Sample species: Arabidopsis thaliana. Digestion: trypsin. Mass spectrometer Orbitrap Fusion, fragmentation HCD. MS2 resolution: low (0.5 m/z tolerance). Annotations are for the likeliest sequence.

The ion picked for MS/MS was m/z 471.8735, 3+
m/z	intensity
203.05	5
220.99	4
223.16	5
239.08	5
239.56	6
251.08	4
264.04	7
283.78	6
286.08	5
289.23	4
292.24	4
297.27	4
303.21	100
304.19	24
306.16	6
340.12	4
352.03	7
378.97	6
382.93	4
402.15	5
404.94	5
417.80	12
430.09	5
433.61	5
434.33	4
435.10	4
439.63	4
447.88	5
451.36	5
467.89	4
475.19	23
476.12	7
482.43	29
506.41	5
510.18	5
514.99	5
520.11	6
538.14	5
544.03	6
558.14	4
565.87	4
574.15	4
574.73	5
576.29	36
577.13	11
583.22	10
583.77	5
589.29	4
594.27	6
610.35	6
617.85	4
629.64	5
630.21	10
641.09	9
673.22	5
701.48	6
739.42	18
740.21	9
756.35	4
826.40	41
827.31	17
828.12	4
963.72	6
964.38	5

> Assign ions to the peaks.
303.21 -> y2 +QR, 475.19 -> y4 +GD, 576.29 -> y5 +T, 739.42 -> y6 +Y, 826.40 -> y7 +S, 482.43 -> y8^2 +H, 583.22 -> y10^2 +TT, 451.36 -> b4, 476.12 -> y4 M+1, 577.13 -> y5 M+1, 827.31 -> y7 M+1

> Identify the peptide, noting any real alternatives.
M[Oxidation]TTTHSYTGDQR
Assignment confidence: 0.99

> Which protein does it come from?
Glyceraldehyde-3-phosphate dehydrogenase GAPA1, chloroplastic (GAPA1, P25856), residues 236 to 247; number of other genes with the same peptide: 7.

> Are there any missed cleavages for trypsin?
None present.

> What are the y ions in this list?
y2, y4, y5, y6, y7, y8 and y10.

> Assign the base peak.
The peak at m/z 303.21 belongs to y2, i.e. the last 2 residues (QR), charge 1+.